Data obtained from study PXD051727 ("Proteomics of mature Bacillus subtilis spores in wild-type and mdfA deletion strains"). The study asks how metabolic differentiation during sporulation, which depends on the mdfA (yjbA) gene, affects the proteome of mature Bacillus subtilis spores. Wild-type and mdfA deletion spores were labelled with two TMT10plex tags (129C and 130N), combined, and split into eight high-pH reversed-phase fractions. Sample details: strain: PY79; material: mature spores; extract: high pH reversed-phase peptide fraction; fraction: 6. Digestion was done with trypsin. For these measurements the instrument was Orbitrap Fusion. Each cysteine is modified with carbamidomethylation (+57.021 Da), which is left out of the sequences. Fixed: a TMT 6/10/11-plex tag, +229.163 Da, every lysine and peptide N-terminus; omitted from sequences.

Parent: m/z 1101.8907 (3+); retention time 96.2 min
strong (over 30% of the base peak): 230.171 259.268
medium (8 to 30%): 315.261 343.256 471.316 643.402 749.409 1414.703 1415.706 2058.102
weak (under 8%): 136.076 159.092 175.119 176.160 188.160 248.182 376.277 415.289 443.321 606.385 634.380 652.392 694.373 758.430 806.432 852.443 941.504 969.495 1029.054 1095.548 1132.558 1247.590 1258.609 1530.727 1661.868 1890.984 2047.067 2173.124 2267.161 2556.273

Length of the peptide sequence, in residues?
A total of 24 residues.

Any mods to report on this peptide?
Yes, list deamidation on N4 and deamidation on N8.

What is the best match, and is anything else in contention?
LQYN[Deamidated]GYYN[Deamidated]GKIDGVYGWGTYWAVR
Est. probability: 0.99

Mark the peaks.
- Y immonium, 136.08
- W immonium, 159.09
- y1, 175.12
- cleaved tag, 230.17
- a1, 315.26
- b1, 343.26
- a2, 443.32
- b2, 471.32
- a3, 606.39
- b3, 634.38
- internal-N[Deamidated]GKI, 643.40
- y5, 694.37
- b4, 749.41
- b5, 806.43
- y7, 852.44
- a6, 941.50
- b6, 969.50
- y16 2+, 1029.05
- y9, 1095.55
- b7, 1132.56
- b8, 1247.59
- y10, 1258.61
- y12, 1414.70
- y12 isotope, 1415.71
- b10, 1661.87

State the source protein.
Spore cortex-lytic enzyme (sleB, P50739), residues 51 to 74.